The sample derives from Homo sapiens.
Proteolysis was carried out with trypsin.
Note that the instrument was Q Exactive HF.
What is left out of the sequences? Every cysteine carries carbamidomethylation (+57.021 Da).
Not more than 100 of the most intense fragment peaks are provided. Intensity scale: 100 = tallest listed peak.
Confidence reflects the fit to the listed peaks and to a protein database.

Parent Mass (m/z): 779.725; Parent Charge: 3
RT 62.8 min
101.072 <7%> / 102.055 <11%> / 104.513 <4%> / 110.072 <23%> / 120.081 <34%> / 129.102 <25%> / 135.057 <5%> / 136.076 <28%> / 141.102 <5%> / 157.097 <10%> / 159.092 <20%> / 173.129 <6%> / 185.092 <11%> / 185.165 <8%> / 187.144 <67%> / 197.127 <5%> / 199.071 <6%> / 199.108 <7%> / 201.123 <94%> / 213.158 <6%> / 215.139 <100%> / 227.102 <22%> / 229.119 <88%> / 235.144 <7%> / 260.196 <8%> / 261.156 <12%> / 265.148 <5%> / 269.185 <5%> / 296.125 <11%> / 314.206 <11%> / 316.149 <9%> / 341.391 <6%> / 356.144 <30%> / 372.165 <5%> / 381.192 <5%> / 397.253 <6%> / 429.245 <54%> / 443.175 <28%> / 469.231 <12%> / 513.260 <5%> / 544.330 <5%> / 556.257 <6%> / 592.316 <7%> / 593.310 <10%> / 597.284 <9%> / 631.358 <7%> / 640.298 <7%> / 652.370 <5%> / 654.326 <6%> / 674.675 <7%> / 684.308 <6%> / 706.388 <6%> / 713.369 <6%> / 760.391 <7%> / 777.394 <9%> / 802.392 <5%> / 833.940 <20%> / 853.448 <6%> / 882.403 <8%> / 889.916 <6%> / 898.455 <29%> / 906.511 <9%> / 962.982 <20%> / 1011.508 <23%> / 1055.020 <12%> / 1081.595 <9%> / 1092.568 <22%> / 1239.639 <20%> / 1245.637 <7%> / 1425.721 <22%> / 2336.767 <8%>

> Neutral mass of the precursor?
Computed: 2336.153 Da. Method: (m/z − 1.00728) × 3.

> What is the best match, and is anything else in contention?
VESPEEIQWFADKFSFHLK - 0.99

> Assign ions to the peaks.
260.196 = y2, 397.253 = y3, 544.330 = y4, 631.358 = y5, 906.511 = y7, 1092.568 = y9, 1239.639 = y10, 1425.721 = y11, 713.369 = y11++, 777.394 = y12++, 833.940 = y13++, 898.455 = y14++, 962.982 = y15++, 1011.508 = y16++, 674.675 = y16+++, 1055.020 = y17++, 229.119 = b2, 316.149 = b3, 129.102 = y1-H2O, 201.123 = a2, 157.097 = int(SP-CO), 185.092 = int(SP), 199.108 = int(PE-CO), 227.102 = int(PE), 356.144 = int(PEE), 372.165 = int(SFH), 443.175 = int(ESPE), 597.284 = int(PEEIQ), 101.072 = imm(Q), 102.055 = imm(E), 110.072 = imm(H), 120.081 = imm(F), 159.092 = imm(W)